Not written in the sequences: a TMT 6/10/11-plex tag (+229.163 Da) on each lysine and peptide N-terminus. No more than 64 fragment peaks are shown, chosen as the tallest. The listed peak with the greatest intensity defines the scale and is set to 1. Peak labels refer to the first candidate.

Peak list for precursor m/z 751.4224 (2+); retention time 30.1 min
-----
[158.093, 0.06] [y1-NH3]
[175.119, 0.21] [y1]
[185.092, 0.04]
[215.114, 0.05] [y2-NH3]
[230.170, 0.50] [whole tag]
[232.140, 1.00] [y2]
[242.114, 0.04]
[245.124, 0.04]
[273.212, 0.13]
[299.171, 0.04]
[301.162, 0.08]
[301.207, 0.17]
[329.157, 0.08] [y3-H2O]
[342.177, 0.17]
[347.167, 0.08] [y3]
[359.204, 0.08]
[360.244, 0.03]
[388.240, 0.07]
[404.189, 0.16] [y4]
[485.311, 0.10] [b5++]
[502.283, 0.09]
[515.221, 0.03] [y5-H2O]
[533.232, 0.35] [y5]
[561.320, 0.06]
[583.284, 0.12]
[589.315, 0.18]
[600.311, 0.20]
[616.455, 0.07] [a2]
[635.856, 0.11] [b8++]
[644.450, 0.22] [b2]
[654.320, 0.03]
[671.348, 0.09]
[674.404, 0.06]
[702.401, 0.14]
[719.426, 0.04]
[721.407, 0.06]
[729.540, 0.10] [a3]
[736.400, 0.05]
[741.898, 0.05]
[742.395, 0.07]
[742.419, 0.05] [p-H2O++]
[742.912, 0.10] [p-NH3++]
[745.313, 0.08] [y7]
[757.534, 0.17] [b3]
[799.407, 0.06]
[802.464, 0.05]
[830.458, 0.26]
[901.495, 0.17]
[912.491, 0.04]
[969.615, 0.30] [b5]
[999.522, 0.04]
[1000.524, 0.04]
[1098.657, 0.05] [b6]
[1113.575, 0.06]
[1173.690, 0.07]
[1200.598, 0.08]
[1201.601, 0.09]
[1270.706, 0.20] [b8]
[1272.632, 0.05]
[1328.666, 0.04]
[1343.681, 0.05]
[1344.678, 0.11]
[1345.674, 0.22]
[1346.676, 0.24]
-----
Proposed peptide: GKLPDEGDGR - 99%
Mass error: +0.0 ppm

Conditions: Source organism: Drosophila melanogaster. Digest: trypsin. Instrument = Orbitrap Fusion; fragmentation = HCD.